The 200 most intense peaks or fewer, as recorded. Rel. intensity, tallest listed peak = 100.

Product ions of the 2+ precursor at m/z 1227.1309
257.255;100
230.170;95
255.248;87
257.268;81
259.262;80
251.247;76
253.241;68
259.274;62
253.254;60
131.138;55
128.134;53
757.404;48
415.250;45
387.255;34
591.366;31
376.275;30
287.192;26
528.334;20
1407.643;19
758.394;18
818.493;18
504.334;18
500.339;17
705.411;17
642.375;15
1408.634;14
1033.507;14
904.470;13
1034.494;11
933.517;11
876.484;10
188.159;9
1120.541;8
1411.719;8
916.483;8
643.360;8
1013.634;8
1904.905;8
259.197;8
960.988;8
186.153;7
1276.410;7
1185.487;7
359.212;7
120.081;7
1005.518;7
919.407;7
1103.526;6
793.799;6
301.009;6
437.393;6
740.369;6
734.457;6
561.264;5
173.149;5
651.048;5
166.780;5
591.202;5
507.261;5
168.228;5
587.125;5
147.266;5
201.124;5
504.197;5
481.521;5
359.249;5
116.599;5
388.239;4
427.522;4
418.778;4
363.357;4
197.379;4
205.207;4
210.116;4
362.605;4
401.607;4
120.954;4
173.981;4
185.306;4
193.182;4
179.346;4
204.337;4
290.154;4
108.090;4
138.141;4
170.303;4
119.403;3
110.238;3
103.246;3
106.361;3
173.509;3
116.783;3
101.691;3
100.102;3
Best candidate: (tmt)-GQLNDFESTADIDINSQK(tmt)
Reliability: 0.99
Lower-ranked matches: none close
Mods: a TMT 6/10/11-plex tag on the N-terminus and a TMT 6/10/11-plex tag on K18
Formula: C99[13C]8H171N25[15N]2O38
Calculated monoisotopic mass: 2452.2487 Da
Mass error: -0.6 ppm
Backbone bonds with an ion: 14 of 17
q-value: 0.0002
Protein match: Vitellinogen open beta-sheet domain-containing protein (MGAL_10B011716, A0A8B6HL13)
Location: 1879-1896
Protein's organism: Mytilus galloprovincialis
Measured neutral mass: 2452.247 Da
Order not shown by the fragments: T9-I12
Peaks accounted for: intact tag (230.170), reporter ion (131.138), reporter ion (128.134), b5 (757.404), b2 (415.250), a2 (387.255), y3 (591.366), y1 (376.275), b1 (287.192), b3 (528.334), y5 (818.493), y2 (504.334), a3 (500.339), y4 (705.411), b4 (642.375), b7 (1033.507), b6 (904.470), y6 (933.517), b8 (1120.541), a1 (259.197), Imm-F (120.081), a7 (1005.518), b8-NH3 (1103.526), y1-NH3 (359.249)

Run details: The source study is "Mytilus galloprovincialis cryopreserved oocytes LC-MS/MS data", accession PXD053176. Sample organism: Mytilus galloprovincialis. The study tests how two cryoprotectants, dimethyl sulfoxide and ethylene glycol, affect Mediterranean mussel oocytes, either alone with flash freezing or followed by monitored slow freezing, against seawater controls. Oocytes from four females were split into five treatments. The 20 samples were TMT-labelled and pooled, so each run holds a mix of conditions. The sample: material: oocytes; multiplexed conditions: seawater control, DMSO 1.5 M, ethylene glycol 1.5 M, each cryoprotectant with flash freezing or monitored slow freezing; fraction: 3. Proteolysis was carried out with trypsin. Measurements were performed with LTQ Orbitrap Elite as the instrument.